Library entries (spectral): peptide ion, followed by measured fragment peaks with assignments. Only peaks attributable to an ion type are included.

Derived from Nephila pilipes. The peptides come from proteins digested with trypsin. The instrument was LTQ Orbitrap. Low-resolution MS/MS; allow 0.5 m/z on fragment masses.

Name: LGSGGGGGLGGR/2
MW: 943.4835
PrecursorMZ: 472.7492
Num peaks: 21
258.2 2 b3
289.1 8 y3
297.2 2 b4-H2O
315.3 2 b4
354.2 5 b5-H2O
372.3 1 b5
378.7 11 y10-H2O^2+
387.8 13 y10^2+
402.3 2 y4
411.2 4 b6-H2O
416.3 3 y11^2+
459.2 5 y5
464.0 100 prec-H2O^2+
516.5 8 y6
525.3 1 b8-H2O
573.3 11 y7
630.4 12 y8
638.2 4 b9-H2O
687.5 13 y9
774.4 11 y10
831.5 6 y11
P(correct): 0.99

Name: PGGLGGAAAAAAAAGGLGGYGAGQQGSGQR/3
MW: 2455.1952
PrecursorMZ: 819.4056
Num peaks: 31
360.0 32 y3
447.3 17 y4
504.2 86 y5
561.3 50 b16^2+
583.4 40 y12^2+
611.9 41 y13^2+
615.2 19 y6-NH3
632.4 43 y6
633.2 15 y6 isotope
674.8 57 b19^2+
723.2 28 b10
756.4 100 b20^2+
760.5 31 y7
784.8 13 b21^2+
796.7 26 y18^2+
888.6 25 y9
903.9 16 b24-H2O^2+
929.5 23 y22-H2O^2+
936.3 59 b13
945.5 77 y10
946.5 13 y10 isotope
977.1 81 b25^2+
1005.5 65 b26^2+
1007.5 54 b14
1048.9 56 b27^2+
1064.5 15 b15
1121.4 14 b16
1165.6 21 y12
1222.4 25 y13
1291.6 19 b18
1511.7 22 b20
P(correct): 0.99

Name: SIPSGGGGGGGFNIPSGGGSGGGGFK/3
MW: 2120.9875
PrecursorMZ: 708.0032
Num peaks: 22
482.9 100 y12^2+
522.3 2 y6
523.1 3 b13^2+
539.2 9 y13^2+
579.9 60 b14^2+
663.0 2 b16-H2O^2+
666.3 4 y8
691.3 8 b17-H2O^2+
723.4 7 y9
780.4 9 y10
812.9 2 y20^2+
867.4 5 y11
868.6 1 y11 isotope
877.4 3 b23-H2O^2+
931.3 2 b12
952.7 13 y24-H2O^2+
961.8 17 y24^2+
964.4 86 y12
1045.5 22 b13
1130.6 12 a14
1141.4 4 b14-NH3
1158.4 77 b14
P(correct): 0.99